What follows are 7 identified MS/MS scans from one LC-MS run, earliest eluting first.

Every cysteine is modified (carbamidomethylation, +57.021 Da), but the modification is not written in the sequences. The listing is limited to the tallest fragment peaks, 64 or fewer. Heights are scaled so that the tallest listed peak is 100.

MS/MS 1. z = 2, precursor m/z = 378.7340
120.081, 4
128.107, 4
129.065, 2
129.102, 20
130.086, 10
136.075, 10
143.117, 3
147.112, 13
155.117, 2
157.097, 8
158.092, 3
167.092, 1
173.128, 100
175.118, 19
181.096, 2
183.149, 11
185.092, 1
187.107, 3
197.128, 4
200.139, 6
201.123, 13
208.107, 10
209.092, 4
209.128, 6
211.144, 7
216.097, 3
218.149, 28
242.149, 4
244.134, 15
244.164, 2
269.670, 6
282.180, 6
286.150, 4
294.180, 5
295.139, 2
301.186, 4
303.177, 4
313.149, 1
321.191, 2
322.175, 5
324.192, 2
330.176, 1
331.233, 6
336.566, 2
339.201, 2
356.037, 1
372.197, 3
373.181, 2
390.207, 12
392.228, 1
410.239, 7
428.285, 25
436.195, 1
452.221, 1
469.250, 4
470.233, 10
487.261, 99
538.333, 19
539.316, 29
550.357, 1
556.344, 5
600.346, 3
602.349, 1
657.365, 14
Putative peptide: SLQPIAK [99%]
Calculated mass: 755.4541 Da
Explained intensity: 45%
Annotation:
y1-H2O 129.102
y1-NH3 130.086
y1 147.112
a2 173.128
y2-H2O 200.139
b2 201.123
y2 218.149
internal PIA 282.180
a3 301.186
y3 331.233
internal LQP 339.201
internal QPIA 410.239
y4 428.285
b5 539.316
y5 556.344
Apparently also in the isolation window: VGIPSQR/2 at m/z 378.72, with b2 157.097, y1 175.118, y2 303.177, y3 390.207, y4 487.261, y5 600.346, y6 657.365

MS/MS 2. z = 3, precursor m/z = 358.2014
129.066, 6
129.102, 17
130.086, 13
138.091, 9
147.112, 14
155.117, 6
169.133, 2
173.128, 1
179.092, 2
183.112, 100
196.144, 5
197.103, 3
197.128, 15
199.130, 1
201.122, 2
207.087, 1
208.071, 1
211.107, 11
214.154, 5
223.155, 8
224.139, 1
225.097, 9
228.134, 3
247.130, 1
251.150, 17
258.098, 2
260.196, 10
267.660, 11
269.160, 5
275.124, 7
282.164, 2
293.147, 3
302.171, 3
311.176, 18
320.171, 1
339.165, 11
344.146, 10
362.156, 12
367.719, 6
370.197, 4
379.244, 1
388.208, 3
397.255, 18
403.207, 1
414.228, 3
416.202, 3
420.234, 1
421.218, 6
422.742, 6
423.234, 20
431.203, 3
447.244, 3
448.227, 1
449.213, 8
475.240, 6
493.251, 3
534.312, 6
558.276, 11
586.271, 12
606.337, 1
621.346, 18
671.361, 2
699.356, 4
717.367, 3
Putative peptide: (-17.03)-QVQISHHLK [99%]
Calculated mass: 1071.5825 Da
Explained intensity: 73%
Annotation:
y1-H2O 129.102
y1-NH3 130.086
y1 147.112
internal IS-CO 173.128
a2 183.112
internal SH-CO 197.103
y3 2+ 199.130
internal IS 201.122
internal SH-H2O 207.087
b2 211.107
internal HL-CO 223.155
internal SH 225.097
internal VQ 228.134
internal HH-CO 247.130
internal HL 251.150
y2 260.196
y4 2+ 267.660
internal HH 275.124
y5-H2O 2+ 302.171
y5 2+ 311.176
b3 339.165
internal SHH-H2O 344.146
internal SHH 362.156
y6 2+ 367.719
y3-H2O 379.244
internal HHL 388.208
y3 397.255
y7-H2O 2+ 422.742
y7-NH3 2+ 423.234
internal ISHH 475.240
y4 534.312
y5 621.346

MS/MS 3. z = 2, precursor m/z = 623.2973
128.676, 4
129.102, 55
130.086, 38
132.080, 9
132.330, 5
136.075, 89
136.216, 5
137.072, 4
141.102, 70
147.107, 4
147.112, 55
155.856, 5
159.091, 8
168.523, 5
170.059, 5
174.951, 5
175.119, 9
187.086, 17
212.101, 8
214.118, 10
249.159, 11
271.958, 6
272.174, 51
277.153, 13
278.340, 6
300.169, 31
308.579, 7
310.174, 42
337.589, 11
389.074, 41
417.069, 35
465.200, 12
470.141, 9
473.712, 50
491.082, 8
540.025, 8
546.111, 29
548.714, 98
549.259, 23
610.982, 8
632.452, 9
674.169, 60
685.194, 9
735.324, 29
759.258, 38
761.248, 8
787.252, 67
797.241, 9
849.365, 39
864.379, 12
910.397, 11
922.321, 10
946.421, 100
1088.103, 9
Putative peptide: LWPNGEGNGSSK [90%]
Calculated mass: 1244.5786 Da
Explained intensity: 37%
Annotation:
y1-H2O 129.102
y1-NH3 130.086
y1 147.112
imm W 159.091
a2 272.174
b2 300.169
y10-NH3 2+ 465.200
y10 2+ 473.712
y6 549.259
y8 735.324
y9 849.365
y10 946.421

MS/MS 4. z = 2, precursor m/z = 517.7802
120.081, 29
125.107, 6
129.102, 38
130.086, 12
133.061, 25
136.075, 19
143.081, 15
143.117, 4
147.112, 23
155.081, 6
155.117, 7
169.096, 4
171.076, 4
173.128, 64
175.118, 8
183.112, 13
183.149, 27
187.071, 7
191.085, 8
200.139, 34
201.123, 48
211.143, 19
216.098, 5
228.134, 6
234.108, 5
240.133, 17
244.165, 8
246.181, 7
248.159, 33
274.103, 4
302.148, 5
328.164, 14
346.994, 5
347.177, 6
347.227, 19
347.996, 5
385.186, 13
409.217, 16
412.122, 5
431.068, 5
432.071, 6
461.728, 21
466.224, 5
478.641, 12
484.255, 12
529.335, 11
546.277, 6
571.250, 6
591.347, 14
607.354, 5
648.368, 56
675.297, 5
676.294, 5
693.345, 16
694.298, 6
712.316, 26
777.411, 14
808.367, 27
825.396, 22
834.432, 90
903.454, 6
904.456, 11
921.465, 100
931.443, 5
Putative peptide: LSGEGPFTVK [99%]
Calculated mass: 1033.5444 Da
Explained intensity: 53%
Annotation:
imm F 120.081
y1-H2O 129.102
y1-NH3 130.086
y1 147.112
internal GP 155.081
a2 173.128
b2-H2O 183.112
internal GE 187.071
b2 201.123
b3-H2O 240.133
y2 246.181
internal SGE 274.103
internal GPF 302.148
y3 347.227
y5 591.347
y6 648.368
y7 777.411
y8 834.432
y9-H2O 903.454
y9 921.465

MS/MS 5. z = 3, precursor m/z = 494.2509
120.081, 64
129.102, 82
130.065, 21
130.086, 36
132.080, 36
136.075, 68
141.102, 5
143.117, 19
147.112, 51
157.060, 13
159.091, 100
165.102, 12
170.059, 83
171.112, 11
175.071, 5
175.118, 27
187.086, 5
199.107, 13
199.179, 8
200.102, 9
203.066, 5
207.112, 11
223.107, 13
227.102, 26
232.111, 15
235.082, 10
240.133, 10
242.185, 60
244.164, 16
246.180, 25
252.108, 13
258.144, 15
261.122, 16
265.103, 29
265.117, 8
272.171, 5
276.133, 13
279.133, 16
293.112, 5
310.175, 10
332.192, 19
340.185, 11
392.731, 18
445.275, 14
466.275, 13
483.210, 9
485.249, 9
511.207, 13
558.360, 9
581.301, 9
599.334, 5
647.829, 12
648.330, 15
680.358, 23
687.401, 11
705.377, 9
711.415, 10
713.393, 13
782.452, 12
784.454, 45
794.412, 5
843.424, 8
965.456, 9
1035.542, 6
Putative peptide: WCVNHPEILGQK [99%]
Calculated mass: 1479.7293 Da
Explained intensity: 35%
Annotation:
y1-H2O 129.102
y1-NH3 130.086
y1 147.112
imm W 159.091
y2-NH3 258.144
y3 332.192
internal PEI 340.185
y7 2+ 392.731
y4 445.275
internal CVNH 511.207
y5 558.360
y11 2+ 647.829
y11 2+ isotope 648.330
y6 687.401
y7 784.454

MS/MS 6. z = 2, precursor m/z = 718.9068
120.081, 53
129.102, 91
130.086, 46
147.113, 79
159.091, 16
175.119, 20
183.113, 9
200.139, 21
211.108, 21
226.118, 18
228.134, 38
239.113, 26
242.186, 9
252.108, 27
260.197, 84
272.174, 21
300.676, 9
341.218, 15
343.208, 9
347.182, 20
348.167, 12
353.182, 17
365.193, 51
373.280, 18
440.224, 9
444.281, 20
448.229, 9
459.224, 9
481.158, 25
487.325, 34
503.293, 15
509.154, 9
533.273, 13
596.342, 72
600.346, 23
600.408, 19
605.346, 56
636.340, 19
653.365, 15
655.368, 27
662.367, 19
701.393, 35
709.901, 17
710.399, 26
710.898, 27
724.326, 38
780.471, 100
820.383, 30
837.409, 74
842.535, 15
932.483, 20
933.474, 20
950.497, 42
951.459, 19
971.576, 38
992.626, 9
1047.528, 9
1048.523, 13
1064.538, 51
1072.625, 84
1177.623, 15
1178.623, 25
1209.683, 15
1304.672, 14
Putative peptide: INHTEELLNILK [99%]
Calculated mass: 1435.8035 Da
Explained intensity: 70%
Annotation:
y1-H2O 129.102
y1-NH3 130.086
y1 147.113
a2 200.139
b2-NH3 211.108
b2 228.134
internal HT 239.113
y2-H2O 242.186
internal NH 252.108
y2 260.197
internal LLN 341.218
b3-H2O 347.182
b3-NH3 348.167
b3 365.193
y3 373.280
b4-H2O 448.229
y4 487.325
y10-H2O 2+ 596.342
y5 600.408
y10 2+ 605.346
y11-H2O 2+ 653.365
y11 2+ 662.367
prec-H2O 2+ 709.901
prec-NH3 2+ 710.399
prec-NH3 2+ isotope 710.898
b6 724.326
b7-NH3 820.383
b7 837.409
y7 842.535
b8-H2O 932.483
b8-NH3 933.474
b8 950.497
y8 971.576
b9 1064.538
y9 1072.625
b10 1177.623
y10 1209.683

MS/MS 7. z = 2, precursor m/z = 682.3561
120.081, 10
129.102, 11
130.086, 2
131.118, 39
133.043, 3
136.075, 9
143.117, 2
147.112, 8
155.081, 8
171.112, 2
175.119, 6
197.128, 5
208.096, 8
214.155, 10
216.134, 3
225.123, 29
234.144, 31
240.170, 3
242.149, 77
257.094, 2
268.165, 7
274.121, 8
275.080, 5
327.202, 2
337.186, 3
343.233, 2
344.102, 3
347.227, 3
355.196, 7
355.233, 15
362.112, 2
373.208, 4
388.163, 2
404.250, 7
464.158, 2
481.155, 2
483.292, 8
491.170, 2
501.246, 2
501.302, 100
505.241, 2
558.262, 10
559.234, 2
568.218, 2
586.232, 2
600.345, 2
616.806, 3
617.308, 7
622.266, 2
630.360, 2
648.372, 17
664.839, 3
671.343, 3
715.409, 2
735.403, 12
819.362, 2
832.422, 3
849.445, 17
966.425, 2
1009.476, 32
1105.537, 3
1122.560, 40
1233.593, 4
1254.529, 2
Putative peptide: LQLCNSFPGISK [99%]
Calculated mass: 1362.6966 Da
Explained intensity: 79%
Annotation:
imm F 120.081
y1-H2O 129.102
y1-NH3 130.086
imm C(cam) 133.043
internal GI-CO 143.117
y1 147.112
internal PG 155.081
internal GI 171.112
a2 214.155
y2-H2O 216.134
b2-NH3 225.123
y2 234.144
b2 242.149
internal PGI 268.165
internal LC 274.121
internal CN 275.080
internal CNS-H2O 344.102
y3 347.227
internal PGIS 355.196
b3 355.233
internal CNS 362.112
internal LCN 388.163
y4 404.250
y5-H2O 483.292
y5 501.302
y9 2+ 505.241
y11-H2O 2+ 616.806
y6-H2O 630.360
y6 648.372
y7 735.403
y8-NH3 832.422
y8 849.445
y9 1009.476
y10-NH3 1105.537
y10 1122.560
y11-NH3 1233.593

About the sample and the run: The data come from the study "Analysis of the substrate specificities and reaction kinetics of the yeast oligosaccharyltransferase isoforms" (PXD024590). The sample is from Saccharomyces cerevisiae. Protease: trypsin. Fragmentation was carried out by HCD, with Q Exactive as the instrument.